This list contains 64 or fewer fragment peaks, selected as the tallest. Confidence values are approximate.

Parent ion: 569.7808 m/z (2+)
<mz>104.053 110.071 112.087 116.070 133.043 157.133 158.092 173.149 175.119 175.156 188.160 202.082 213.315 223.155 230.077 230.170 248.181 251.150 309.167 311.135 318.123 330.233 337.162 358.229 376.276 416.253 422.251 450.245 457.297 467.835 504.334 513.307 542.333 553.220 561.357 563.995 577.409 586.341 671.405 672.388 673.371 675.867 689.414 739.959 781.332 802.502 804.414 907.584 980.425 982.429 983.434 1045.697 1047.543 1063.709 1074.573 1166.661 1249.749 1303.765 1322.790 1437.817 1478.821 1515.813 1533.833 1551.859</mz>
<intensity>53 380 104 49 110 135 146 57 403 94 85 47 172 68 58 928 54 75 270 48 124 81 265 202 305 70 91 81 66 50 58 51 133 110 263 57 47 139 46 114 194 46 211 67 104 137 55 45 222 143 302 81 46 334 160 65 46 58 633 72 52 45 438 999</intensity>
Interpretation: [+229.1629]-QVESMC[+57.0215]R
Confidence in the match: 95%
Chemical formula: C42[13C]4H80N13[15N]O15S2 | Theoretical neutral mass: 1137.5474 Da | Precursor mass error: -0.3 ppm | Share of listed intensity explained: 28% | Bonds covered: 6 of 6 | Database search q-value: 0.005 | Order not shown by the fragments: none
Assignments: 230.170 = whole tag; 175.119 = y1; 358.229 = b1; 673.371 = b4; 158.092 = y1-17; 586.341 = b3; 318.123 = y2-17; 133.043 = C(cam) immonium; 553.220 = y4; 781.332 = y6; 112.087 = R-17 immonium; 330.233 = a1; 457.297 = b2; 804.414 = b5; 104.053 = M immonium

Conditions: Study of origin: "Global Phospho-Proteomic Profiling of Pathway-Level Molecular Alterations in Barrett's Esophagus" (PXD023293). Species: Homo sapiens. Experimental condition: material: esophageal biopsy; multiplexed: Barrett's esophagus, paired adjacent normal and non-Barrett's control biopsies. Protein cleavage by trypsin. Which instrument? Q Exactive HF-X. The software merged each recognised isotope cluster into one peak at charge 1.